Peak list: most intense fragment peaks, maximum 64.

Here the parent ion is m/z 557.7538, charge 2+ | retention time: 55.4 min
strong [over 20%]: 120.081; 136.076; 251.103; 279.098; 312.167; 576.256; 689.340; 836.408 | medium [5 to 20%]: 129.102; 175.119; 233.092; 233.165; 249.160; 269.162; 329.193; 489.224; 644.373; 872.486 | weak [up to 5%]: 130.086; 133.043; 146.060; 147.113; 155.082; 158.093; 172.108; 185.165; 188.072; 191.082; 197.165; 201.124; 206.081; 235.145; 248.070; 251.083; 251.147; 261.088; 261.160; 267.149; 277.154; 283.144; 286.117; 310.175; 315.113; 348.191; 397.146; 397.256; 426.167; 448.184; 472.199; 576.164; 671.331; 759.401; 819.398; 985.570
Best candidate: DYFLSC(cam)PGR
Match probability: 0.99
Elemental formula: C49H71N13O15S; Calculated monoisotopic mass: 1113.4913 Da; Precursor mass error: +1.5 ppm; Explained intensity: 81%; Bond coverage: 6 of 8; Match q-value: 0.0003; Neutral mass: 1113.493 Da; Residues whose order the peaks leave open: D1-Y2, P7-G8
Annotation:
* 120.08 = immonium F
* 133.04 = immonium C(cam)
* 136.08 = immonium Y
* 155.08 = internal PG
* 158.09 = y1-NH3
* 175.12 = y1
* 201.12 = internal LS
* 233.17 = internal FL-CO
* 248.07 = internal SC(cam)
* 251.10 = a2
* 261.09 = b2-H2O
* 261.16 = internal FL
* 279.10 = b2
* 312.17 = y3-NH3
* 315.11 = internal C(cam)PG
* 329.19 = y3
* 348.19 = internal FLS
* 426.17 = b3
* 472.20 = y4-NH3
* 489.22 = y4
* 576.26 = y5
* 671.33 = y6-H2O
* 689.34 = y6
* 836.41 = y7
Likely interfering peptide: KIIDLENIR/2 at m/z 557.34, with y5 644.37, y6 759.40, y7 872.49, y8 985.57

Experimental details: Protein cleavage by trypsin. Recorded with HCD fragmentation (instrument: Q Exactive).